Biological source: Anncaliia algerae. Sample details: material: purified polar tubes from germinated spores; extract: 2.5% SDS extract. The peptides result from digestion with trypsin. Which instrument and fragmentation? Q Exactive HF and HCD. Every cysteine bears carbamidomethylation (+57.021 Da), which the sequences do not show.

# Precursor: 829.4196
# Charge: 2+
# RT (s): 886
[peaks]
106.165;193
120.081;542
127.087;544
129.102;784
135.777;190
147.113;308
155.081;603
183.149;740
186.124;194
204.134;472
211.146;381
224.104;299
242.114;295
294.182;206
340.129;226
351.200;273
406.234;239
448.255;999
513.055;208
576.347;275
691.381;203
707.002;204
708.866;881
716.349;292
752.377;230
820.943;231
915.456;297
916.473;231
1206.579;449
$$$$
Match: GPSPIYQSHDKPFGK
Reliability: 0.99
Chemical formula: C76H112N20O22
Error: -0.8 ppm
Explained intensity: 80%
Neutral mass: 1656.825 Da
Fragment assignments: 120.081 imm F, 127.087 a2, 129.102 y1-H2O, 147.113 y1, 155.081 b2, 183.149 int PI-CO, 186.124 y2-H2O, 204.134 y2, 211.146 int PI, 224.104 b3-H2O, 242.114 b3, 351.200 y3, 448.255 y4, 576.347 y5, 691.381 y6, 708.866 y12^2+, 752.377 y13^2+, 915.456 y8, 1206.579 y10